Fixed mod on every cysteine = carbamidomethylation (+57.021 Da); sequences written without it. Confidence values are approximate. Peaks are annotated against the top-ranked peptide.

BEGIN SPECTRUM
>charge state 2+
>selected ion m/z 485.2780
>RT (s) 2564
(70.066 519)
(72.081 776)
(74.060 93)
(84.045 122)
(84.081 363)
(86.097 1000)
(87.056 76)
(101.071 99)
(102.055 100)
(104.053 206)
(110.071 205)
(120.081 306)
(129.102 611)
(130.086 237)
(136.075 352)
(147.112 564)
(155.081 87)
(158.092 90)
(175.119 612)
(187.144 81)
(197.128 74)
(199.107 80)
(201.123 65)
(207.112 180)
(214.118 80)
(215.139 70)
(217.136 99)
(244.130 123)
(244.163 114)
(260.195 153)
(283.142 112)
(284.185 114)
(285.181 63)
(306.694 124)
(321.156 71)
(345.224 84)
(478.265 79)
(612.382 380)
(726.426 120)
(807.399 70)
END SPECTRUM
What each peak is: y(1) = 175.119 | y(3) = 345.224 | y(6) = 612.382 | y(6)^2 = 306.694 | y(7) = 726.426 | b(3) = 244.130 | y(1)-17 = 158.092 | internal VN = 214.118 | internal NPA = 283.142 | P immonium = 70.066 | V immonium = 72.081 | L/I immonium = 86.097 | N immonium = 87.056
Likeliest peptide: SGVNPAVGLR [0.90]
Modifications: none | Monoisotopic mass: 968.5403 Da | Precursor error: +1.2 ppm | Share of listed intensity explained: 47% | Bond coverage: 4 of 9 | Measured neutral mass: 968.541 Da

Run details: Cleavage enzyme: trypsin. Acquisition: HCD on Q Exactive HF-X.